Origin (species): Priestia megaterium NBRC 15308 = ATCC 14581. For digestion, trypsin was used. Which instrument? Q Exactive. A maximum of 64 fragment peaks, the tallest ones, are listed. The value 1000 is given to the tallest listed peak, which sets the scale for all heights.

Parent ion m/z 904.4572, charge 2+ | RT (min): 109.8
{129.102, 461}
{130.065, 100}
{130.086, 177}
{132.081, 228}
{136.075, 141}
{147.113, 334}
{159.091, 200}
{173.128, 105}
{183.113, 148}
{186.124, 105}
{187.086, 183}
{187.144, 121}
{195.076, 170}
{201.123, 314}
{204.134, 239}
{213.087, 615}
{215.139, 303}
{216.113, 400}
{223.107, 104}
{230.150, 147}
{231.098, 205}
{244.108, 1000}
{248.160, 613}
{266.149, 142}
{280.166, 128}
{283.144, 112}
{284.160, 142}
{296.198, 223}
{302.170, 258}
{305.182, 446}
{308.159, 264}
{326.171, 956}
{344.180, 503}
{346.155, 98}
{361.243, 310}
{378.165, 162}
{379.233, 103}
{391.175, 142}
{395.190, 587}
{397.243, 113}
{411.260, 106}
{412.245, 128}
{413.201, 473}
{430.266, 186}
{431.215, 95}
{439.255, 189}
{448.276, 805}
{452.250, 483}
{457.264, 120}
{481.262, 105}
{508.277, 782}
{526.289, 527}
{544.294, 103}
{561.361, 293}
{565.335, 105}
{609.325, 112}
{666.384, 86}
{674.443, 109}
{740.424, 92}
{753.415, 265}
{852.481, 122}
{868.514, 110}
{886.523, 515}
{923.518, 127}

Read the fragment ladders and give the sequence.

The neutral mass is 1806.900 Da for the 2+ precursor at m/z 904.4572.

The y series goes from the C-terminus, and its starting value is water plus a proton (19.018):
y1 147.113: +128.095 = K
y2 204.134: +57.021 = G
y3 305.182: +101.048 = T
y4 452.250: +147.068 = F
y5 565.335: +113.085 = L/I
y6 666.384: +101.049 = T
y7 753.415: +87.031 = S
y8 852.481: +99.066 = V
y9 923.518: +71.037 = A
Step from the final y ion to the whole peptide (MH+): 884.39 = unidentified residues

Beginning at a proton (1.007), read the b ions from the N-terminus:
b2 244.108: +243.101 = tentatively D + Q, or E + N, or G + W, order unknown
b3 391.175: +147.067 = F

b 391.175 plus y 923.518 differs from the neutral mass plus two protons by 494.22 = unidentified residues

From these steps alone: <gap 243.101>F<gap 494.22>AVSTLFTGK. Any L could be I.

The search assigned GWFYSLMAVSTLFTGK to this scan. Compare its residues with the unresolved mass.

243.101 Da is GW, whose residues add up to 243.101.
494.22 Da is YSLM, whose residues add up to 494.220.
Its calculated mass is 1806.901 Da, and the precursor gives 1806.900.

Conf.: firm, 99%
Labelled peaks:
- 244.108: b2
- 452.250: y4
- 129.102: y1-H2O
- 305.182: y3
- 216.113: a2
- 147.113: y1
- 753.415: y7
- 302.170: internal STL
- 204.134: y2
- 159.091: imm(W)
- 130.086: y1-NH3
- 391.175: b3
- 284.160: internal STL-H2O
- 136.075: imm(Y)
- 923.518: y9
- 852.481: y8
- 186.124: y2-H2O
- 565.335: y5
- 666.384: y6